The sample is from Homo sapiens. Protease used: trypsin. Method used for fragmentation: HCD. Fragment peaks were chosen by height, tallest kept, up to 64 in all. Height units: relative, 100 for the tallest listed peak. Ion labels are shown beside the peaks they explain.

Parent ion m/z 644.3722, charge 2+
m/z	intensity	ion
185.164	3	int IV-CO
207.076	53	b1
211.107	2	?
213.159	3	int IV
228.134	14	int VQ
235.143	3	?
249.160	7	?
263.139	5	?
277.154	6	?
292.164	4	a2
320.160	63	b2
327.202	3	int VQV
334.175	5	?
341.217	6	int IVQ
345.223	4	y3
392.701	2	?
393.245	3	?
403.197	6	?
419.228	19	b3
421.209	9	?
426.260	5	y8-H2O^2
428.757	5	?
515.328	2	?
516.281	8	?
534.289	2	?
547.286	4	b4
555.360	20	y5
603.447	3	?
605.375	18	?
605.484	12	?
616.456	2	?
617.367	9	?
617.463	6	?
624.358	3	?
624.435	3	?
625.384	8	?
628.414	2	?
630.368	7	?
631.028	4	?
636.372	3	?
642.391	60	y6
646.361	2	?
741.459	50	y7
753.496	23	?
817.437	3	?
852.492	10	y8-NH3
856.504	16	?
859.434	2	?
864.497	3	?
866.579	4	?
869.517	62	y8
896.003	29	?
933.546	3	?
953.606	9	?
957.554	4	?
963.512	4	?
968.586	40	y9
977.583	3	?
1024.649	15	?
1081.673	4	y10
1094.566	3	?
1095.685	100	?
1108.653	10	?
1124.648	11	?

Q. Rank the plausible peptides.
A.
- (carb)-YIVQVSPLGIR - very strong, 99%

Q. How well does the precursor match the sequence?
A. Error -3.7 ppm vs. calculated m/z 644.3746.

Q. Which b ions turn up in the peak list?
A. b1, b2, b3 and b4.